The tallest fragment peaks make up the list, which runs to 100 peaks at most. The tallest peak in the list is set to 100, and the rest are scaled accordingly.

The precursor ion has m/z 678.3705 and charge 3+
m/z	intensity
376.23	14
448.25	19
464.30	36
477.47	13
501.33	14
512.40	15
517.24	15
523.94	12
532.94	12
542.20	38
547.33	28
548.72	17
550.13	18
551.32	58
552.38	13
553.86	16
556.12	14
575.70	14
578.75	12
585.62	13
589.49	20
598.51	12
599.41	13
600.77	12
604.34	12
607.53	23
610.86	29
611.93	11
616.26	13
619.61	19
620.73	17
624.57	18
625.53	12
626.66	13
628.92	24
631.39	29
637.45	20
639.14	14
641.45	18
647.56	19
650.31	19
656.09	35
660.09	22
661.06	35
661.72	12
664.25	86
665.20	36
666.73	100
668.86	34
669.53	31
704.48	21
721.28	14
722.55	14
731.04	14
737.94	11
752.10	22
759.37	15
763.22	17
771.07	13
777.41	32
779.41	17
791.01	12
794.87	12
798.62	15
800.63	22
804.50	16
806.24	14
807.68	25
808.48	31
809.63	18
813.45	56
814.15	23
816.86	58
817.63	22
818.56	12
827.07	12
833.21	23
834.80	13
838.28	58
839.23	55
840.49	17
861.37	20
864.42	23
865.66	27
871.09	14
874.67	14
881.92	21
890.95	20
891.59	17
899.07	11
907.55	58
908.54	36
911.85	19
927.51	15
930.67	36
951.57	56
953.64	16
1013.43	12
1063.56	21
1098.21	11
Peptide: LRLEKEALESSLFDVQR (prob. 99%)
Modified residues: none; Elemental formula: C89H149N25O29; Monoisotopic mass: 2032.0953 Da; Mass error: -2.8 ppm; Matched intensity: 22%; Cleavages seen: 10 of 16; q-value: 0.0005; Residues the ladder does not order: L1-L3, K5-A7, V15-R17
Fragment assignments: 517.24 [y4], 664.25 [y5], 777.41 [y6], 864.42 [y7], 951.57 [y8], 551.32 [y14+++], 512.40 [b4], 840.49 [b7], 953.64 [b8], 477.47 [b8++], 542.20 [b9++], 585.62 [b10++], 628.92 [b11++], 816.86 [b14++], 665.20 [y5 iso1]

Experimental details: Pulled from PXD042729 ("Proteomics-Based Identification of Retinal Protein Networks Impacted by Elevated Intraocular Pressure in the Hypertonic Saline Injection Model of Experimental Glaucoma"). Sample from Rattus norvegicus. Sample conditions: strain: Brown Norway; material: retina; health: ocular hypertension; treatment: hypertonic saline episcleral vein injection; time: 3 weeks after ocular hypertension. Protein cleavage by trypsin. Data were collected on LTQ Orbitrap Velos. Expect fragment mass errors of up to 0.5 m/z.